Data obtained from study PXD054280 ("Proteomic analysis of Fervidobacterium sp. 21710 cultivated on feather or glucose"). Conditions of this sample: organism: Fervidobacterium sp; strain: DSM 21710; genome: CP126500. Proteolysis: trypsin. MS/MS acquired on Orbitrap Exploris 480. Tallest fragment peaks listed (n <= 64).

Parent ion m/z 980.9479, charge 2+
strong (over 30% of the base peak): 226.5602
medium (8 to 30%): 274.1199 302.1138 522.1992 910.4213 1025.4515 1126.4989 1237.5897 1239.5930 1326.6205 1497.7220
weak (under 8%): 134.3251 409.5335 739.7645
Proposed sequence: DWYGISITDSEYENLR (90%)
Molecular formula: C87H125N21O31
Error: -1.9 ppm
Share of listed intensity explained: 48%
Measured neutral mass: 1959.881 Da
Ion assignments: {"910.42": "y7", "1025.45": "y8", "1126.50": "y9", "1239.59": "y10", "1326.62": "y11", "302.11": "b2", "522.20": "b4", "274.12": "a2"}